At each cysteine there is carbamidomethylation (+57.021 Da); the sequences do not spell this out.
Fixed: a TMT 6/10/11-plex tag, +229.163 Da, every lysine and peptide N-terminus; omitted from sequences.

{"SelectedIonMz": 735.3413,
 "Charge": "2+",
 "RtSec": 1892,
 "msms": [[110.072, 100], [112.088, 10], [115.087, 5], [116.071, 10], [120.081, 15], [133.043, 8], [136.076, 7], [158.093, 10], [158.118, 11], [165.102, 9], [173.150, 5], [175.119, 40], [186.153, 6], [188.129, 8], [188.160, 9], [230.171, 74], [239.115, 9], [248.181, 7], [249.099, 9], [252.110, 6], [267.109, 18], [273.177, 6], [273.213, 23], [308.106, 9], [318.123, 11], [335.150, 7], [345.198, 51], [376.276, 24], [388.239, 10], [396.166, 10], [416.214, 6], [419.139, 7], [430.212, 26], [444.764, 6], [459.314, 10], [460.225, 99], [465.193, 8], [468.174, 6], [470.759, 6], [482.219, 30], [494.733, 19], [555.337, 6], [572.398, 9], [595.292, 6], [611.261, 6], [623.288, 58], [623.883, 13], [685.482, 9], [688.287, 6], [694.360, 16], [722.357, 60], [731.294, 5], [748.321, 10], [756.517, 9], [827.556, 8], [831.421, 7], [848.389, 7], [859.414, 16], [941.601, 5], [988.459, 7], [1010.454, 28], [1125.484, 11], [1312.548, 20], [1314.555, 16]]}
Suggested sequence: DDYVHEFCR, 99%
Formula: C61[13C]4H93N16[15N]O20S; Precursor error: +4.9 ppm; Cleavages seen: 8 of 8; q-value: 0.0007; Precursor neutral mass: 1468.668 Da
Peak labels: 175.119 -> y1, 335.150 -> y2, 482.219 -> y3, 611.261 -> y4, 748.321 -> y5, 1010.454 -> y7, 1125.484 -> y8, 345.198 -> b1, 460.225 -> b2, 623.288 -> b3, 722.357 -> b4, 859.414 -> b5, 430.212 -> b5^2+, 988.459 -> b6, 494.733 -> b6^2+, 158.093 -> y1-NH3, 318.123 -> y2-NH3, 465.193 -> y3-NH3, 731.294 -> y5-NH3, 595.292 -> a3, 694.360 -> a4, 831.421 -> a5, 239.115 -> int HE-CO, 249.099 -> int HE-H2O, 267.109 -> int HE, 308.106 -> int FC, 110.072 -> immonium H, 112.088 -> immonium R-NH3, 120.081 -> immonium F, 133.043 -> immonium C(cam), 136.076 -> immonium Y, 230.171 -> whole tag

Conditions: In terms of species, the sample is from Mus musculus. Conditions of this sample: strain: C57BL/6 background; material: tibialis anterior muscle; health: mixed: healthy and Duchenne muscular dystrophy models; multiplexed genotypes: wild type, mdx, mdx52 (3 mice each); fraction: IEF fraction 42. The proteins were cleaved with trypsin. Precursors were fragmented using HCD; instrument: Q Exactive.